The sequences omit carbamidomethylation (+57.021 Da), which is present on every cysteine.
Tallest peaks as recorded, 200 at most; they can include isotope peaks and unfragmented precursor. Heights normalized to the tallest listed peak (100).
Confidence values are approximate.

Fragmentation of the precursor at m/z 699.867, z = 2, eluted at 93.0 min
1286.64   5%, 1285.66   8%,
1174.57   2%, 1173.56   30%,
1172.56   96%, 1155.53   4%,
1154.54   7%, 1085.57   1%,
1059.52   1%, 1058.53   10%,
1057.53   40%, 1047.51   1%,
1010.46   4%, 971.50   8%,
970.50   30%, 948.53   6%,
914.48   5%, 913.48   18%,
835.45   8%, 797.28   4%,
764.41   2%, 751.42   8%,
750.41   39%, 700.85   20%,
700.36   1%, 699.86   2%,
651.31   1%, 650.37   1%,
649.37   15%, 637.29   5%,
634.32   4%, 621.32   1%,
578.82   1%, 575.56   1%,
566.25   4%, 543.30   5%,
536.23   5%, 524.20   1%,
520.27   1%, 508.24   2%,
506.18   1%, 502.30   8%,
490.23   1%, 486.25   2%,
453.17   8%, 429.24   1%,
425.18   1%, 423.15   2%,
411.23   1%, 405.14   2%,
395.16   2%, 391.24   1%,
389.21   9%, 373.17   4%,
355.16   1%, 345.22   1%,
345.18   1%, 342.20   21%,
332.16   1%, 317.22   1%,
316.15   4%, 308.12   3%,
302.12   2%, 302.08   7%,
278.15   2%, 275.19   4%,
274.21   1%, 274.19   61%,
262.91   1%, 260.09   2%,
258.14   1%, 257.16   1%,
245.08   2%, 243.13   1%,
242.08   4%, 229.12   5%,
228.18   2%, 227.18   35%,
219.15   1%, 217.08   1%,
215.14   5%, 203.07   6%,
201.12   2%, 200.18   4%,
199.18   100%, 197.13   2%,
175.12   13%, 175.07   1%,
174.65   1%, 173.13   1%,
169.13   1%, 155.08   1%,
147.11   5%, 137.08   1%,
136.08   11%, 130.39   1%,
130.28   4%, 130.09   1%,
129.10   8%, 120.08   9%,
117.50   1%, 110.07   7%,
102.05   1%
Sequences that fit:
1) LLDSGYTFLDVR - confident
Modified residues: none
Formula: C64H99N15O20
Intensity explained: 78%
Cleavages seen: 10 of 11
Precursor neutral mass: 1397.719 Da
Annotation: a2 (199.18), y10 (1172.56), y2 (274.19), y9 (1057.53), y6 (750.41), b2 (227.18), y8 (970.50), y10 isotope (1173.56), b3 (342.20), y7 (913.48), y5 (649.37), y1 (175.12), immonium Y (136.08), y9 isotope (1058.53), immonium F (120.08), y3 (389.21), y6 isotope (751.42), y8 isotope (971.50), y4 (502.30), y10-H2O (1154.54), internal-DS (203.07), internal-LD (229.12), y7 isotope (914.48), internal-LDS (316.15), internal-DSG-H2O (242.08), a2 isotope (200.18), internal-LDSG (373.17), y11-H2O++ (634.32), y2 isotope (275.19), internal-SGY (308.12), internal-DSG (260.09), internal-DSGY (423.15), y10 2nd isotope (1174.57), b5 (486.25), b2 isotope (228.18), internal-LD-CO (201.12), y9-H2O++ (520.27), y2-NH3 (257.16), internal-DS-CO (175.07), b4 (429.24), immonium Y isotope (137.08)
Likely also present: DEAHIALMELMK, 2+, precursor 700.85. Ions: y1 (147.11), b2 (245.08), y2 (278.15), y3 (391.24), b4 (453.17), b5 (566.25), y6 (764.41), y7 (835.45), y8 (948.53), b9 (1010.46), y11 (1285.66)

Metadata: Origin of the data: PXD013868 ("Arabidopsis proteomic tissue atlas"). Sample from Arabidopsis thaliana. Proteolysis: trypsin. Fragmentation: HCD; instrument: Q Exactive HF.